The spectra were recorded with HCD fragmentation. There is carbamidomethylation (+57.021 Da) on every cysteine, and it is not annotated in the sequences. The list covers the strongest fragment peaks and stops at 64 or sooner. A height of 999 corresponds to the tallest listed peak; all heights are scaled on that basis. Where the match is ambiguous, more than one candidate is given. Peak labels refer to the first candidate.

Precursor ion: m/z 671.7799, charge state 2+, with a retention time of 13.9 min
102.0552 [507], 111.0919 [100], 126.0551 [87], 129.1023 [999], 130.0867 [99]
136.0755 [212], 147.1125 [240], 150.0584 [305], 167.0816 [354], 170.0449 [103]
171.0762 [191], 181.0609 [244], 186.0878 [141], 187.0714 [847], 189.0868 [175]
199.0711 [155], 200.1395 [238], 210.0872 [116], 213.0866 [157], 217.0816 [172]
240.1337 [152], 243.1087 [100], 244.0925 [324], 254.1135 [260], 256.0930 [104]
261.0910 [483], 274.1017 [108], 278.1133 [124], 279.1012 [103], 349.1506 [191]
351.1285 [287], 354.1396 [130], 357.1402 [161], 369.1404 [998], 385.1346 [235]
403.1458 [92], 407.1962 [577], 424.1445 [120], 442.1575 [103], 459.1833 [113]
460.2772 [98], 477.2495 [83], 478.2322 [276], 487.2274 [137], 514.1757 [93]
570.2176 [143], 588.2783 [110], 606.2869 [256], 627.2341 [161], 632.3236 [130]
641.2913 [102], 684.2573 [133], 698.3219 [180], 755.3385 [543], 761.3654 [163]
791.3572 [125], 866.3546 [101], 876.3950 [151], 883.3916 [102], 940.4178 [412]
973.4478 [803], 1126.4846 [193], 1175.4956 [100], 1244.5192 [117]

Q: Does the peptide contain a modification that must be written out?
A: None.

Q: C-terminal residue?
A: The residue is methionine (M).

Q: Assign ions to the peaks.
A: 150.0584: y1; 279.1012: y2; 407.1962: y3; 478.2322: y4; 641.2913: y5; 698.3219: y6; 755.3385: y7; 883.3916: y8; 940.4178: y9; 1126.4846: y11; 217.0816: b2; 274.1017: b3; 403.1458: b4; 261.0910: y2-H2O; 199.0711: b2-H2O; 256.0930: b3-H2O; 385.1346: b4-H2O; 442.1575: b5-H2O; 570.2176: b6-H2O; 627.2341: b7-H2O; 684.2573: b8-H2O; 1175.4956: b12-H2O; 102.0552: a1; 189.0868: a2; 243.1087: int GQG; 244.0925: int GEG; 278.1133: int GGY; 349.1506: int GGYA; 136.0755: Y immonium

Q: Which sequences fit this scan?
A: ESGEGQGGYAKEM
Probability correct: 0.99

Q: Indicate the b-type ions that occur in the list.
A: b2, b3 and b4.

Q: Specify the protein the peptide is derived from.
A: NAD(P) transhydrogenase, mitochondrial (NNT, Q13423), residues 280 to 292.

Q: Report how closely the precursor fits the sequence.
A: The expected m/z is 671.7826, making the error -4.1 ppm.